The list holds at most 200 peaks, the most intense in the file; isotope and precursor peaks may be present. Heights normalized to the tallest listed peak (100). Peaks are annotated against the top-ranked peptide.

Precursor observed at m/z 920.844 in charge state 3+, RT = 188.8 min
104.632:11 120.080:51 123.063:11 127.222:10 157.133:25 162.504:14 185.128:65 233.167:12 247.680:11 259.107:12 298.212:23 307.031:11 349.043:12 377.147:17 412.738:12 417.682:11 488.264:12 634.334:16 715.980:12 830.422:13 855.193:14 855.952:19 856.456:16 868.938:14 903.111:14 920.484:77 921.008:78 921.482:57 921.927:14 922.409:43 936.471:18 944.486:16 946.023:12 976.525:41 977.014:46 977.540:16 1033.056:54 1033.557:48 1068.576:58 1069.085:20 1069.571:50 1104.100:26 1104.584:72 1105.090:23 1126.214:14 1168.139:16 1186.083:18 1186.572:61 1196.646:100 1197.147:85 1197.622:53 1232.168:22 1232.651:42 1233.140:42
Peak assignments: 855.952 y17(2+) | 976.525 y19(2+) +LQ | 1033.056 y20(2+) +L | 1068.576 y21(2+) +A | 1104.100 y22(2+) +A | 1168.139 y23(2+) +Q | 1196.646 y24(2+) +G | 1232.168 y25(2+) +A | 185.128 b2 +AL | 298.212 b3 +L | 157.133 a2 | 856.456 y17(2+) 13C | 1033.557 y20(2+) 13C | 1069.085 y21(2+) 13C | 1197.147 y24(2+) 13C
Candidate sequences:
* ALLAGQAALLQALMELAPASAPARDAAR (confidence 90%)
Theoretical neutral mass: 2759.5116 Da | Bonds covered: 9 of 27 | Protein: Protein HGH1 homolog (HGH1, Q9BTY7) | Protein positions: 56-83 | Taxon: Homo sapiens | Stretches of unproven order: A1-L2, L10-Q11, A12-R28

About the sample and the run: In terms of species, the sample is from Homo sapiens. Conditions of this sample: material: UPS1 protein standard spike-in; dose: 100 fmol UPS1; method: Q Exactive shotgun LC-MS/MS. Enzyme: trypsin. Frag. method: HCD.